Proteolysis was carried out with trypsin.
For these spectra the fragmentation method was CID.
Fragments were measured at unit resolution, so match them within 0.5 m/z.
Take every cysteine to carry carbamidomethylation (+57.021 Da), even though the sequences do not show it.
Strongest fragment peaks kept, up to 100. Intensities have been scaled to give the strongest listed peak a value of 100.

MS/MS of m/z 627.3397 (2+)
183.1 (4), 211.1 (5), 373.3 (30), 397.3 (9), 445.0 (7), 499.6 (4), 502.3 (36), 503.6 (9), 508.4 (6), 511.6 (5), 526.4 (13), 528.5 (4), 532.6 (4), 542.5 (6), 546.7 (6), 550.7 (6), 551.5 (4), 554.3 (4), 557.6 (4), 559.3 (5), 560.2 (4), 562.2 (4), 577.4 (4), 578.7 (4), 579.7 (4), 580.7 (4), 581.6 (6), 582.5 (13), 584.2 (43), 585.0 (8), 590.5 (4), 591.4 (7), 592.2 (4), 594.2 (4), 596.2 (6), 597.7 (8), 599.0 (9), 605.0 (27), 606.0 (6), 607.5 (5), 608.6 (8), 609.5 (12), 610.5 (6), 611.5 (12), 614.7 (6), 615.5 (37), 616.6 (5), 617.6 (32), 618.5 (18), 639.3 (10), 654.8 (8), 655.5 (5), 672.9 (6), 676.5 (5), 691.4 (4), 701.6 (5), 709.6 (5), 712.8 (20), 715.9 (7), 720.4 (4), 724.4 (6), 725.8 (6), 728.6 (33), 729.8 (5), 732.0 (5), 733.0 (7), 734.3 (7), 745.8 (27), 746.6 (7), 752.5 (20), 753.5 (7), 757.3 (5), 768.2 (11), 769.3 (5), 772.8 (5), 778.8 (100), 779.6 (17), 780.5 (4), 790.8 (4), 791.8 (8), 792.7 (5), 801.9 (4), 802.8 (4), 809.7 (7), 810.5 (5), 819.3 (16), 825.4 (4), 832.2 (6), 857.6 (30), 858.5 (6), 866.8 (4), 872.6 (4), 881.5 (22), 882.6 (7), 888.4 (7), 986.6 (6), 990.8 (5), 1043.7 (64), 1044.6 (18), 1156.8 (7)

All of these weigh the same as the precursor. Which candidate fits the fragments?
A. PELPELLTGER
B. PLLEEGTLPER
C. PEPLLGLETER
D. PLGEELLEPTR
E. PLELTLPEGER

Answer: D (PLGEELLEPTR).

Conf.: 99%
Annotation: 373.3 y3, 502.3 y4, 615.5 y5, 728.6 y6, 857.6 y7, 986.6 y8, 1043.7 y9, 1156.8 y10, 397.3 b4, 526.4 b5, 752.5 b7, 881.5 b8, 508.4 b5-H2O, 616.6 y5 iso1, 753.5 b7 iso1, 858.5 y7 iso1, 882.6 b8 iso1, 1044.6 y9 iso1